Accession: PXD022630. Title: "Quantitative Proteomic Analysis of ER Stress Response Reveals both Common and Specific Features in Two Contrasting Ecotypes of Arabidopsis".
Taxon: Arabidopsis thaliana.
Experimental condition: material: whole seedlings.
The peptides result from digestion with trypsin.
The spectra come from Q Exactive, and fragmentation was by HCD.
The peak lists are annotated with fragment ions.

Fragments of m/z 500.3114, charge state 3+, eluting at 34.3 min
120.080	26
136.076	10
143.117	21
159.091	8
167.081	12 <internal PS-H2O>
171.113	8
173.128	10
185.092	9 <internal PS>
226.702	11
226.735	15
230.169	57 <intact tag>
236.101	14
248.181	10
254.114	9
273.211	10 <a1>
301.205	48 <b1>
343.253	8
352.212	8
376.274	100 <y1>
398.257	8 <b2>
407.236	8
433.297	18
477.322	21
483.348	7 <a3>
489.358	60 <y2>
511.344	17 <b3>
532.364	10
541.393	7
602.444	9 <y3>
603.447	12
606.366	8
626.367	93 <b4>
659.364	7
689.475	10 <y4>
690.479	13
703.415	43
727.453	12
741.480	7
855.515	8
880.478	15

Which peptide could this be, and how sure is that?
(+229.16)-APIDPSSLIK(+229.16) [very strong]

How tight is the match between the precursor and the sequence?
From the calculated m/z, 500.3130, an error of -3.2 ppm follows.

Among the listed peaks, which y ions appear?
y1, y2, y3 and y4.

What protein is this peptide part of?
Ribonuclease J (RNJ, Q84W56), residues 376 to 385 (not unique: other genes encoding it, 1).